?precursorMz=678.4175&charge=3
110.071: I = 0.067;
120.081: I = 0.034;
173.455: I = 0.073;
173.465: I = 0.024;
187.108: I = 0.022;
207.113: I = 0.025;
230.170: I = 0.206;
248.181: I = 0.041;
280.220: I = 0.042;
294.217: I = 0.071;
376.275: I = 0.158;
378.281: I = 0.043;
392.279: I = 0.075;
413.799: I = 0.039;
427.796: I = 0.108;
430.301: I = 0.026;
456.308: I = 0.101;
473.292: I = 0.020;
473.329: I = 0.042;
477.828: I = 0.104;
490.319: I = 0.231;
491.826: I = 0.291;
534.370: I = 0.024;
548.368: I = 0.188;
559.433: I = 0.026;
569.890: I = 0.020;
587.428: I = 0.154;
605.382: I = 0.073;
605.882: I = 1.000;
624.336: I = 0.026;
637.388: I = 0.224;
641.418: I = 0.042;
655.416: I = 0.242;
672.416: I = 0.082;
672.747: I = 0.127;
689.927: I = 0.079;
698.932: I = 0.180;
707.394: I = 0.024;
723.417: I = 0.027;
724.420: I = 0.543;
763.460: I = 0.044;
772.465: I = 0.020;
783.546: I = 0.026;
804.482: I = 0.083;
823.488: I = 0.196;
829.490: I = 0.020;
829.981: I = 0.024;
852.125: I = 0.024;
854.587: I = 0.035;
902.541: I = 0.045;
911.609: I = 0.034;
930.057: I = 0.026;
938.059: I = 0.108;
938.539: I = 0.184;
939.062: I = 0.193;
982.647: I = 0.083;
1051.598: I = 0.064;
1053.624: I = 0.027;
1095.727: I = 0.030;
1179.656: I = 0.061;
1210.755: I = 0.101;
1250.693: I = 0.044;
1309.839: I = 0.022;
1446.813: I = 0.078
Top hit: [+229.1629]-K[+229.1629]PVAGALDVSFNK[+229.1629]
P(correct): 0.99
Next best: none in contention
Molecular formula: C85[13C]12H160N19[15N]3O24
Theoretical neutral mass: 2032.2289 Da
Matched intensity: 77%
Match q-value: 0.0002
Source protein: COP9 signalosome complex subunit 8 (COPS8, Q99627)
Position in protein: 166-178
Measured neutral mass: 2032.231 Da
Residues whose order the peaks leave open: P2-V3
Labelled peaks: 120.081 F immonium | 187.108 internal VS | 230.170 intact tag | 294.217 b1++ | 376.275 y1+ | 392.279 b3++ | 427.796 b4++ | 456.308 b5++ | 473.292 y2-NH3+ | 490.319 y2+ | 491.826 b6++ | 548.368 b7++ | 559.433 a1+ | 587.428 b1+ | 605.882 b8++ | 637.388 y3+ | 655.416 b9++ | 672.416 parent-H2O+++ | 672.747 parent-NH3+++ | 689.927 b10-H2O++ | 698.932 b10++ | 707.394 y4-NH3+ | 724.420 y4+ | 763.460 b11-H2O++ | 772.465 b11++ | 783.546 b3+ | 823.488 y5+ | 829.490 b12++ | 854.587 b4+ | 911.609 b5+ | 982.647 b6+ | 1051.598 y7+ | 1095.727 b7+ | 1179.656 y9+ | 1210.755 b8+ | 1250.693 y10+ | 1446.813 y12+

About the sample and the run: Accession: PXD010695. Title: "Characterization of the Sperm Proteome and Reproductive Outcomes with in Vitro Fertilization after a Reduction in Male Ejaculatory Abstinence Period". Sample organism: Homo sapiens. The digestion used trypsin. Acquisition: HCD on Orbitrap Fusion.